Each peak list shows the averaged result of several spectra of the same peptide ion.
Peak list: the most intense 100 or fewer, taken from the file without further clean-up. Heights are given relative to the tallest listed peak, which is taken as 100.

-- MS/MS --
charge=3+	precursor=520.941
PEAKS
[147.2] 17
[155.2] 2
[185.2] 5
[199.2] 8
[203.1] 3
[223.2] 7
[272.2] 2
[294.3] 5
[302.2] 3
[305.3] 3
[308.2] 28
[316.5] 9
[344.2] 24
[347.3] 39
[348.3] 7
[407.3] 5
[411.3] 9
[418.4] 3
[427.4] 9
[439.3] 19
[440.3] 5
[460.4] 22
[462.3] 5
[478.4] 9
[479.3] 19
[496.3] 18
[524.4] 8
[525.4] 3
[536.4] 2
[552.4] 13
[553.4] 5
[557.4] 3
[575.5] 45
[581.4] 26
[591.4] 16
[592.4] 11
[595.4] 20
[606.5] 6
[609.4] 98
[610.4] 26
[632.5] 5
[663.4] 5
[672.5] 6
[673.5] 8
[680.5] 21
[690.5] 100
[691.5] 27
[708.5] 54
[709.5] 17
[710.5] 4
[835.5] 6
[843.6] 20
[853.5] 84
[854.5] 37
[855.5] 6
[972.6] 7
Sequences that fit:
* LHGMLGVYDDILSK, probability 0.99
Formula: C70H113N17O21S
Calculated monoisotopic mass: 1559.8018 Da
Explained intensity: 70%
Annotated peaks: 147.2 y_1+, 223.2 a_2+, 305.3 b_6++, 308.2 b_3+, 347.3 y_3+, 411.3 a_4+, 418.4 y_7-H2O++, 427.4 y_7++ or b_8-H2O++, 439.3 b_4+, 440.3 b_4+ isotope, 460.4 y_4+, 496.3 y_9-H2O++, 524.4 a_5+, 552.4 b_5+, 553.4 b_5+ isotope, 557.4 y_5-H2O+, 575.5 y_5+, 581.4 a_6+, 591.4 b_6-H2O+, 609.4 b_6+, 610.4 b_6+ isotope, 672.5 y_6-H2O+, 673.5 y_6-NH3+, 690.5 y_6+, 691.5 y_6+ isotope, 835.5 y_7-H2O+, 853.5 y_7+, 854.5 y_7+ isotope

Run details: Species: Zea mays. The peptide ions were fragmented by HCD. Low-resolution MS/MS; allow 0.5 m/z on fragment masses.